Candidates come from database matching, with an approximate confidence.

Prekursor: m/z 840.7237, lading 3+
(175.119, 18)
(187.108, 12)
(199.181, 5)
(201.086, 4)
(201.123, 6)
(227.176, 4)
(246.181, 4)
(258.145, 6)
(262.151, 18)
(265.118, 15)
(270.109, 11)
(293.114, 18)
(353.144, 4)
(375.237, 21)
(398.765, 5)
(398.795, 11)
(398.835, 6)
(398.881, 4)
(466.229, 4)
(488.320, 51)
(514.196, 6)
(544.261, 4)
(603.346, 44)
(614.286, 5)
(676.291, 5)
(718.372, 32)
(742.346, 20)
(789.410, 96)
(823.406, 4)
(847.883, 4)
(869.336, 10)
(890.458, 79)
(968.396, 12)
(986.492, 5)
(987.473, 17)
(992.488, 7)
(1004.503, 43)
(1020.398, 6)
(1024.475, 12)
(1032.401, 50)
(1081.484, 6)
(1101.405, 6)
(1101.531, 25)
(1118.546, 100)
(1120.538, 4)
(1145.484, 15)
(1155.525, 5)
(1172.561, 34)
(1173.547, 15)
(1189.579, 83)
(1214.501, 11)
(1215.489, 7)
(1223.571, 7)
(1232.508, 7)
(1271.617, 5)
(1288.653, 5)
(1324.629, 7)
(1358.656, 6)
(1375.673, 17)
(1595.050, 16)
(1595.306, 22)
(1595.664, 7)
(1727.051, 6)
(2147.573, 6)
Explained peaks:
y1 +R: 175.119
y2 +S: 262.151
y3 +I: 375.237
y4 +I: 488.320
y5 +D: 603.346
y6 +D: 718.372
y7 +A: 789.410
y8 +T: 890.458
y9 +N: 1004.503
y10 +N: 1118.546
y11 +A: 1189.579
y12 +V: 1288.653
y13 +S: 1375.673
b2 +YE: 293.114
b7: 869.336
b8 +Y: 1032.401
b9 +I: 1145.484
b10 +S: 1232.508
y9-H2O: 986.492
y9-NH3: 987.473
y11-NH3: 1172.561
y12-NH3: 1271.617
y13-NH3: 1358.656
b8-CH4SO: 968.396
b9-CH4SO: 1081.484
b10-H2O: 1214.501
b10-NH3: 1215.489
a2: 265.118
int. SV: 187.108
int. II-CO: 199.181
int. IS: 201.123
int. II: 227.176
int. KE: 258.145
Call: YEM[Oxidation]GKEDYISVANNTADDIISR (99%)
Theoretical neutral mass: 2519.1486 Da
Precursor mass error: +0.3 ppm
Explained intensity: 77%
Cleavages seen: 16 of 21
Source protein: NADH dehydrogenase [ubiquinone] 1 alpha subcomplex subunit 2 (G4VFB4)
Protein positions: 61-82
Species: Schistosoma mansoni
Measured neutral mass: 2519.149 Da
Stretches of unproven order: Y1-E2, M3-D7

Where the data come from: Derived from Schistosoma mansoni. Sample details: material: esophageal fragment; time: adult, 45 days after mouse infection. Protein digestion was performed with trypsin.